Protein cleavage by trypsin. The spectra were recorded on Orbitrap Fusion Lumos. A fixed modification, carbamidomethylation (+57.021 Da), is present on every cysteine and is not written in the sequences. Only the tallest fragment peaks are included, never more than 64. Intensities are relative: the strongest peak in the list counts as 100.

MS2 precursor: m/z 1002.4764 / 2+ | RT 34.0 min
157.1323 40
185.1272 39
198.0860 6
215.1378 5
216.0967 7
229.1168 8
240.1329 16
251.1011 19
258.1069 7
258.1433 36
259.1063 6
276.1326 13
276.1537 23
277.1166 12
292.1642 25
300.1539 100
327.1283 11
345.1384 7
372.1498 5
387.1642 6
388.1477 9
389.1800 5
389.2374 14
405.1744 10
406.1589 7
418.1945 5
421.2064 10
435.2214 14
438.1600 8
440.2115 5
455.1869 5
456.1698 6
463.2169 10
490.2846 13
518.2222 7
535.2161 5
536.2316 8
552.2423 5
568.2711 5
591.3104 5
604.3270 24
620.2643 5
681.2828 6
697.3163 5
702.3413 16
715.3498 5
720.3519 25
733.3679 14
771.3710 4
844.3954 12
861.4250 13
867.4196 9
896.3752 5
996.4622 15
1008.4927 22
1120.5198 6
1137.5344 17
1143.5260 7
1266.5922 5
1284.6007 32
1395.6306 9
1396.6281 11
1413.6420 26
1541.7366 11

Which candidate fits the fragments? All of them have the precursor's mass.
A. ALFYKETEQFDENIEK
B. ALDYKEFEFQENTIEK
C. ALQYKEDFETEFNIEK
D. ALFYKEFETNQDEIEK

B
Matches among the b and y ions: 3 for A, 20 for B, 3 for C and 3 for D.

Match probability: 99%
What each peak is: 157.1323 a2, 185.1272 b2, 198.0860 internal NT-H2O, 215.1378 internal TI, 216.0967 internal NT, 229.1168 internal LD, 258.1069 internal QE, 258.1433 y2-H2O, 259.1063 internal EF-H2O, 276.1326 internal FQ, 276.1537 y2, 277.1166 internal EF, 292.1642 internal YK, 300.1539 b3, 327.1283 internal ENT-H2O, 345.1384 internal ENT, 372.1498 internal QEN, 387.1642 internal EFQ-H2O, 388.1477 internal EFE-H2O, 389.2374 y3, 405.1744 internal EFQ, 406.1589 internal EFE, 421.2064 internal YKE, 435.2214 a4, 463.2169 b4, 490.2846 y4, 536.2316 internal DYKE, 552.2423 internal FEFQ, 568.2711 internal YKEF, 591.3104 b5, 604.3270 y5, 702.3413 b6-H2O, 720.3519 b6, 733.3679 y6, 771.3710 y12++, 844.3954 y7-NH3, 861.4250 y7, 867.4196 b7, 996.4622 b8, 1008.4927 y8, 1137.5344 y9, 1143.5260 b9, 1266.5922 y10-H2O, 1284.6007 y10, 1395.6306 y11-H2O, 1396.6281 y11-NH3, 1413.6420 y11, 1541.7366 y12